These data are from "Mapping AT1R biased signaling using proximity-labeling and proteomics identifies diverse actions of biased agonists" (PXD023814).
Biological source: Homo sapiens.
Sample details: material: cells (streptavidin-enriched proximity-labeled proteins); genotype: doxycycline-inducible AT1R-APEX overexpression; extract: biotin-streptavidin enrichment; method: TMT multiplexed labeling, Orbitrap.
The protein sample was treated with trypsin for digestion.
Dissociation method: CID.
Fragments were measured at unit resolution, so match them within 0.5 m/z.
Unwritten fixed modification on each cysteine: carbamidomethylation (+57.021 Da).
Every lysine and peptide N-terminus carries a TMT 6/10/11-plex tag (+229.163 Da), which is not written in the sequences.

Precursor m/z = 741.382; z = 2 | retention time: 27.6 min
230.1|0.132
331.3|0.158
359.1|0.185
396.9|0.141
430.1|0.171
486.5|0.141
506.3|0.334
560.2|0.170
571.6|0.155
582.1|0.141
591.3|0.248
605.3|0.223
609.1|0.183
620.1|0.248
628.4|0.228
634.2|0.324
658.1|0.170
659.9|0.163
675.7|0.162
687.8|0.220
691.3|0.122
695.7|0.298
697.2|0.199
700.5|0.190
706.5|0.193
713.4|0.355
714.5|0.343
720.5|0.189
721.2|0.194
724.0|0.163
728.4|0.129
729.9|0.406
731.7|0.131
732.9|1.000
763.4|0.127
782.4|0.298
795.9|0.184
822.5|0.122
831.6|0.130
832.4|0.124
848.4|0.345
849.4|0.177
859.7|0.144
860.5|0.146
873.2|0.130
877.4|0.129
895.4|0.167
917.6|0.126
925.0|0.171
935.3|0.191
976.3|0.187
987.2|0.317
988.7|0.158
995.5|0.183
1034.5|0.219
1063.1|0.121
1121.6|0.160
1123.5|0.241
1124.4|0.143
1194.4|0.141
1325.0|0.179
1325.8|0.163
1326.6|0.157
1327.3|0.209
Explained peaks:
634.2  y5
763.4  y6 +E
877.4  y7 +N
976.3  y8 +V
1123.5  y9 +F
359.1  b1 +E
506.3  b2 +F
605.3  b3 +V
848.4  b5 +NE
935.3  b6 +S
1034.5  b7 +V
1121.6  b8 +S
331.3  a1
691.3  a4
430.1  y3-H2O or y7-H2O++
849.4  b5 iso1
1124.4  y9 iso1
Likeliest peptide: EFVNESVSWR, confident, 99%
Formula: C64[13C]4H101N16[15N]O20
Calculated mass: 1480.7513 Da
Explained intensity: 26%
Bond coverage: 8 of 9
Protein match: NEDD4-binding protein 1 (N4BP1, O75113)
Protein positions: 727-736
Taxon: Homo sapiens
Order not shown by the fragments: W9-R10